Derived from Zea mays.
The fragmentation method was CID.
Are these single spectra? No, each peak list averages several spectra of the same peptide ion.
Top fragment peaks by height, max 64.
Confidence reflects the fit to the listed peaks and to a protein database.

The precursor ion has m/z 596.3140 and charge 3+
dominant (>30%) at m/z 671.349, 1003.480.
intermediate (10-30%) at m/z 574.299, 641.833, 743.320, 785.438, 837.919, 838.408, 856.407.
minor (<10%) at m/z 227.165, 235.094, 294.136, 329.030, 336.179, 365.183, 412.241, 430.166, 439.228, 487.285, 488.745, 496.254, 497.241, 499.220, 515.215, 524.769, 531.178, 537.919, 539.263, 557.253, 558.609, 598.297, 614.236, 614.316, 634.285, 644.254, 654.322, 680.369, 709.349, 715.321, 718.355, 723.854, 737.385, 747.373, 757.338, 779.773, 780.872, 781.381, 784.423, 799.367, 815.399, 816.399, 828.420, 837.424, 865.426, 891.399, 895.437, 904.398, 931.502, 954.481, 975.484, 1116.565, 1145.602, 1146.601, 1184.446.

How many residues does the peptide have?
14 residues.

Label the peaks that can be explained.
| m/z | ion |
|---|---|
| 574.299 | y4 |
| 671.349 | y5 +P |
| 336.179 | y5 2+ |
| 784.423 | y6 +L |
| 931.502 | y7 +F |
| 1145.602 | y9 +DV |
| 641.833 | y10 2+ +H |
| 780.872 | y12 2+ +DY |
| 837.424 | y13 2+ +L |
| 558.609 | y13 3+ |
| 227.165 | b2 +IL |
| 757.338 | b6 |
| 856.407 | b7 +V |
| 1003.480 | b8 +F |
| 1116.565 | b9 +L |
| 654.322 | y5-NH3 |
| 828.420 | y13-H2O 2+ |
| 838.408 | b7-H2O |
| 598.297 | b10-H2O 2+ |
| 975.484 | a8 |
| 497.241 | internal PYVH |
| 499.220 | internal HDVF |
| 515.215 | internal YHDV |
| 531.178 | internal DYHD |
| 781.381 | y12 2+ 13C |

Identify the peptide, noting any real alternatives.
ILDYHDVFLPYVHR
Estimated probability: 0.99